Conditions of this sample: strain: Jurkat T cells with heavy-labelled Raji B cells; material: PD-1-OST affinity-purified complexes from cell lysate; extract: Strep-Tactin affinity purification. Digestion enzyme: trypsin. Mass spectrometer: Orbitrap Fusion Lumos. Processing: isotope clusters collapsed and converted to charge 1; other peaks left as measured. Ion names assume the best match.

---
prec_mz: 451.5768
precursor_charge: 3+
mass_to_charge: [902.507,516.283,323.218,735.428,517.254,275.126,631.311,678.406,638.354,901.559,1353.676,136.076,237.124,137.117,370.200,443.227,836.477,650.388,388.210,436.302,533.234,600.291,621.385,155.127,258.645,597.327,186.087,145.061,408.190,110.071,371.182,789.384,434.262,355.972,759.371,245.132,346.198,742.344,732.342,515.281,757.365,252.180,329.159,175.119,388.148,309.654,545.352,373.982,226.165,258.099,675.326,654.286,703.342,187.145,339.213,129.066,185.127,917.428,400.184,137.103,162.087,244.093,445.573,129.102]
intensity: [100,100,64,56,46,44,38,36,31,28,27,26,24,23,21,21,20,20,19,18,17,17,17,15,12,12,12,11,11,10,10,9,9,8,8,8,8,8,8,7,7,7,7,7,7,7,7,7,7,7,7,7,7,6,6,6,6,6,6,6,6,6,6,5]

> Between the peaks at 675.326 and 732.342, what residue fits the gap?
Observed 57.016, residue mass 57.021, matched to glycine (G).

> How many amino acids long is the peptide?
Its length is 13 residues.

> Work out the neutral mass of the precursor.
1351.709 Da, the result of (m/z minus 1.00728) times 3.

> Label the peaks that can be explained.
{"imm. H": 110.071, "y1-H2O": 137.117, "y1": 155.127, "y2": 226.165, "b2": 275.126, "b5^2": 309.654, "y3": 323.218, "b6-H2O^2": 329.159, "b3-H2O": 370.200, "b3": 388.210, "y4": 436.302, "parent-H2O^3": 445.573, "b4": 517.254, "b5-H2O": 600.291, "y6": 621.385, "b6": 675.326, "y7": 678.406, "b7": 732.342, "y8": 735.428, "y9": 836.477, "b9": 917.428}

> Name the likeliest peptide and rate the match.
HHIETGGGQLPAK(+8.01) (99%)

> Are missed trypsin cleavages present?
None present.

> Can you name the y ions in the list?
y1, y2, y3, y4, y6, y7, y8 and y9.